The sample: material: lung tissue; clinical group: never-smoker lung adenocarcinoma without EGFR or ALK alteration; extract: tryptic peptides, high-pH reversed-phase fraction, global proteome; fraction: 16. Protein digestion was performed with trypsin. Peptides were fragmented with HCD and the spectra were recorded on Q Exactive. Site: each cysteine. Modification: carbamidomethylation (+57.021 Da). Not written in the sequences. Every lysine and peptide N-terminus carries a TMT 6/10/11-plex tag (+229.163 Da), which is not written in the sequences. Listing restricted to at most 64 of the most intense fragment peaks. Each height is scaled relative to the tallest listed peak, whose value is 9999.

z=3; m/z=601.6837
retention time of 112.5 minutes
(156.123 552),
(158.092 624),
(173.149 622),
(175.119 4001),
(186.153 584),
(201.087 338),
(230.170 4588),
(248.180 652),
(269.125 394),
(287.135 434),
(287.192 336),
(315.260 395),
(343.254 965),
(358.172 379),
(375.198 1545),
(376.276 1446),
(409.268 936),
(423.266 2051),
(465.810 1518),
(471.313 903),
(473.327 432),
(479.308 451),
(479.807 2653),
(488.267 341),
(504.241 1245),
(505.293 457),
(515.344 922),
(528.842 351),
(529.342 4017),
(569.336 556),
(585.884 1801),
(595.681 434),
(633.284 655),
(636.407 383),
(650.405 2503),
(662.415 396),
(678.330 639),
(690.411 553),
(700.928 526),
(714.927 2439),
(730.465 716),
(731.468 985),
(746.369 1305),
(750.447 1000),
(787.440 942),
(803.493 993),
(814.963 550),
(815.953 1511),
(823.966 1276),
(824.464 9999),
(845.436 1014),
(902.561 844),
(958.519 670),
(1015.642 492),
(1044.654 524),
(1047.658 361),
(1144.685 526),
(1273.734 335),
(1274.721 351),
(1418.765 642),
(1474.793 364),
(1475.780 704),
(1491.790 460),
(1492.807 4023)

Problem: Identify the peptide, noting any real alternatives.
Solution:
- GSNKLVIEEAER: 0.99

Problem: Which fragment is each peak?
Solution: y1-NH3 = 158.09; y1 = 175.12; whole tag = 230.17; y2-NH3 = 287.14; b1 = 287.19; y3-NH3 = 358.17; y3 = 375.20; b4(2+) = 423.27; b5(2+) = 479.81; b3 = 488.27; y4 = 504.24; b6(2+) = 529.34; b7(2+) = 585.88; precursor-H2O(3+) = 595.68; y5 = 633.28; b8(2+) = 650.41; b9(2+) = 714.93; y6 = 746.37; b10(2+) = 750.45; b11(2+) = 814.96; y7 = 845.44; y8 = 958.52

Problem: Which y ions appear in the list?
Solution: y1, y3, y4, y5, y6, y7 and y8.

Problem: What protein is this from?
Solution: T-complex protein 1 subunit delta (CCT4, P50991), residues 392 to 403.

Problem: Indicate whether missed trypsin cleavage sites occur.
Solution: Missed cleavage count: 1; located after K4.